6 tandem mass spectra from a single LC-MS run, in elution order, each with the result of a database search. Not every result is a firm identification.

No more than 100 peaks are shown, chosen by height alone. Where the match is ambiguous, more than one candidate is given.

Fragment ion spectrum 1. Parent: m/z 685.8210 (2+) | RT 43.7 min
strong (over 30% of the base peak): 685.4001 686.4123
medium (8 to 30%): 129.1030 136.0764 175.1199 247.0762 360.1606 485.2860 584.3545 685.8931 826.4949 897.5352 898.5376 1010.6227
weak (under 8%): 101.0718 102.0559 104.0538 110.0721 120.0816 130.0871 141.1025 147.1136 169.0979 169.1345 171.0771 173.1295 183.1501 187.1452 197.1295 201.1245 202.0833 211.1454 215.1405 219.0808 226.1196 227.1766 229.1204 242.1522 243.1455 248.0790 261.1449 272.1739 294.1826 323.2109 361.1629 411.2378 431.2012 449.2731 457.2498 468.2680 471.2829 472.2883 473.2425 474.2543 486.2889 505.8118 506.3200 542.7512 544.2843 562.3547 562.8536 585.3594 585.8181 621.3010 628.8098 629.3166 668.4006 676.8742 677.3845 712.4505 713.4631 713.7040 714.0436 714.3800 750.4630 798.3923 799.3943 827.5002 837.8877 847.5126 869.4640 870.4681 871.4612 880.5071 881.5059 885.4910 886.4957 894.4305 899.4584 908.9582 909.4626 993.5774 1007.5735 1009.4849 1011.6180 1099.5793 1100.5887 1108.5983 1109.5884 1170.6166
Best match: none found
Neutral mass: 1369.627 Da
Part of the spectrum fits: DMLLANKVPAAAR (2+, m/z 685.39): 175.1199 (y1); 247.0762 (b2); 360.1606 (b3); 473.2425 (b4); 485.2860 (y5); 584.3545 (y6); 712.4505 (y7); 826.4949 (y8); 885.4910 (b8)

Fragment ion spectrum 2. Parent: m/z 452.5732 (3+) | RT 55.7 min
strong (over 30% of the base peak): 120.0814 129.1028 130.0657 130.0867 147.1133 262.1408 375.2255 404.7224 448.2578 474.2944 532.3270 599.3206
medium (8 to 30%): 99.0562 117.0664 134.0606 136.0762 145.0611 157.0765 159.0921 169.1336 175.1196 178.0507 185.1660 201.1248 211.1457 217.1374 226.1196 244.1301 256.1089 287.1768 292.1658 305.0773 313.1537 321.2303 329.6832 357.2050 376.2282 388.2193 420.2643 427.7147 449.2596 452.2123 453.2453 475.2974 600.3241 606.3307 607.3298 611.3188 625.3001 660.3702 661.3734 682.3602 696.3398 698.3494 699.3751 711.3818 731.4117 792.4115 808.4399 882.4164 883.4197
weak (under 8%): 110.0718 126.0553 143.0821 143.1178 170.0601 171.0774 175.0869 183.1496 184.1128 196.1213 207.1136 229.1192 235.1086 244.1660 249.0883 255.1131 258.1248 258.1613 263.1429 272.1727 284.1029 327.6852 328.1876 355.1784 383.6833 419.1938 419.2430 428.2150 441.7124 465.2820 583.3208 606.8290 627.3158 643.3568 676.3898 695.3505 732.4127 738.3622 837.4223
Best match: not identified
Neutral mass: 1354.698 Da

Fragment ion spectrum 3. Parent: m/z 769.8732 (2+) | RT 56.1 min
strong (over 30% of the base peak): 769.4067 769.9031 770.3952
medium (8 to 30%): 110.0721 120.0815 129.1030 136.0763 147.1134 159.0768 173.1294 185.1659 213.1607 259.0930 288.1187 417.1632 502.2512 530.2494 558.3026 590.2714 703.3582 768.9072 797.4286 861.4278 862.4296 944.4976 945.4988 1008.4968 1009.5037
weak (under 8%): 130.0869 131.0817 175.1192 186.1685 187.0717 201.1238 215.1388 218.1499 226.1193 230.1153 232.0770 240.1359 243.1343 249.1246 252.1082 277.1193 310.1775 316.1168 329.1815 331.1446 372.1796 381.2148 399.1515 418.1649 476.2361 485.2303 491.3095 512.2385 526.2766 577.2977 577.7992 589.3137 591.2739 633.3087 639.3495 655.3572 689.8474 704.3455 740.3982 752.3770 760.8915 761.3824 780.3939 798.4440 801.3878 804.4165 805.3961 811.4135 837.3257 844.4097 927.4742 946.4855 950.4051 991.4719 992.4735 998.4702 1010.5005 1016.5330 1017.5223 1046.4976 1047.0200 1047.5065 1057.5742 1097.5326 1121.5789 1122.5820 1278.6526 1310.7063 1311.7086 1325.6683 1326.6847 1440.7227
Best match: no reliable match
Neutral mass: 1537.732 Da

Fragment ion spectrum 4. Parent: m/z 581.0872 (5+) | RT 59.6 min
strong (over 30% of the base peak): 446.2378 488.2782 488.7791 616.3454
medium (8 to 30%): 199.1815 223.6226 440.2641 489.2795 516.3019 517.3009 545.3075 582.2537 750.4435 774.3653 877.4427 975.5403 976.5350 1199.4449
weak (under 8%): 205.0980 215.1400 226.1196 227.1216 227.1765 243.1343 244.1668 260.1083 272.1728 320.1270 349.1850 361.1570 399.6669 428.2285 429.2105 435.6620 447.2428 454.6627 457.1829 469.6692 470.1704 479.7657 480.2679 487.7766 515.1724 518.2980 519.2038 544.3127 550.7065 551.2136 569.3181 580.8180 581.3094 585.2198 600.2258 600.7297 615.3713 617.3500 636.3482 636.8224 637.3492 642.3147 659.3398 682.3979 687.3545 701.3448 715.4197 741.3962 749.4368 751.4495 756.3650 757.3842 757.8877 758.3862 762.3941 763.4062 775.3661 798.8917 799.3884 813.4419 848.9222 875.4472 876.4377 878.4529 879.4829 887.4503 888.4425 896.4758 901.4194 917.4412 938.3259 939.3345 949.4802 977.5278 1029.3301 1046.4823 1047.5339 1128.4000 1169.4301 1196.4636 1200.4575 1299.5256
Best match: no confident match
Neutral mass: 2900.400 Da

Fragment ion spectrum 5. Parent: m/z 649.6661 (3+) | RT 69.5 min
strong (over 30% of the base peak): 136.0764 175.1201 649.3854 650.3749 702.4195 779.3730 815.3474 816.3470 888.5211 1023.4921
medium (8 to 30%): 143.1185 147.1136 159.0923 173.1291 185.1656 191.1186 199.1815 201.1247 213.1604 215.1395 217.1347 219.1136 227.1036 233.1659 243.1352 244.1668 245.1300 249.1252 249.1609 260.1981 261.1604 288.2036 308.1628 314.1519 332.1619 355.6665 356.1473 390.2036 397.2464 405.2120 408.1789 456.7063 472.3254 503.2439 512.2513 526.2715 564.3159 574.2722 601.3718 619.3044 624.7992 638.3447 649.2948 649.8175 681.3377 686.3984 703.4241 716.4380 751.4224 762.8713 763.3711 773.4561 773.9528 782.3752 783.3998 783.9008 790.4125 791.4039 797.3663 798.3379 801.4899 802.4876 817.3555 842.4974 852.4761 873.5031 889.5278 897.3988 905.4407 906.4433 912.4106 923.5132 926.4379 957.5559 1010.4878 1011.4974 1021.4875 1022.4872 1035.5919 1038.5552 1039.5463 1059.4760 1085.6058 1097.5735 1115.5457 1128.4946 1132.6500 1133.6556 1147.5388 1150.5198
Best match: no reliable match
Neutral mass: 1945.976 Da

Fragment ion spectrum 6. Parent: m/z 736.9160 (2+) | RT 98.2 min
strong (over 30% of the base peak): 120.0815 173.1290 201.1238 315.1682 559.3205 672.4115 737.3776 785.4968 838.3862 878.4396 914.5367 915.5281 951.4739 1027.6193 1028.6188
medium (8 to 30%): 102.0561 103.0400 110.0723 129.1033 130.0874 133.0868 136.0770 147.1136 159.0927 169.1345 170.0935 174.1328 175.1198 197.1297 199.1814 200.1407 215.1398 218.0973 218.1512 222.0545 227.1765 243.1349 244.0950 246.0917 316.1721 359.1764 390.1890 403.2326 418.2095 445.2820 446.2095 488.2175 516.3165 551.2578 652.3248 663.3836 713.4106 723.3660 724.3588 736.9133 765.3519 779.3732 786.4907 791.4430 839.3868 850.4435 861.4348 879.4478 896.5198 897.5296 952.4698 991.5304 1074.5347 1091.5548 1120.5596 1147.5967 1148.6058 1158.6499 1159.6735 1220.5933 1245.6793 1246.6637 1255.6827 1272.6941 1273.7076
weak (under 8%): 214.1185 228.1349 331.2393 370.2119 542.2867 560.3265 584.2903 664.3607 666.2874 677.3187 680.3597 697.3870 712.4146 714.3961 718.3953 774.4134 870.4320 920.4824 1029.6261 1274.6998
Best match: unassigned
Neutral mass: 1471.817 Da
Part of the spectrum fits: LGEHNIDVLEGNEQFINAAK (3+, m/z 737.71): 147.1136 (y1); 218.1512 (y2); 403.2326 (y4); 516.3165 (y5); 551.2578 (b5); 663.3836 (y6); 779.3732 (b7); 791.4430 (y7); 878.4396 (b8); 920.4824 (y8); 1091.5548 (y10); 1120.5596 (b10); 1220.5933 (y11)

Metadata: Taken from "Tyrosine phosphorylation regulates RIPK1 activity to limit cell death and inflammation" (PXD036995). Sample organism: Homo sapiens. The study asks how tyrosine phosphorylation of RIPK1 regulates TNF-induced cell death and inflammation. For the proteomics part, Flag-tagged human RIPK1 was overexpressed in HEK293T cells and immunoprecipitated to identify associated proteins, including candidate kinases, by LC-MS/MS of excised gel bands. Recorded for this sample: strain: HEK293T; material: cells; genotype: overexpression of Flag-tagged human RIPK1; treatment: anti-Flag pull-down of Flag-RIPK1; extract: anti-Flag immunoprecipitate, in-gel tryptic digest. The enzyme used for digestion was trypsin. Note that the data were acquired on Orbitrap Fusion with HCD fragmentation.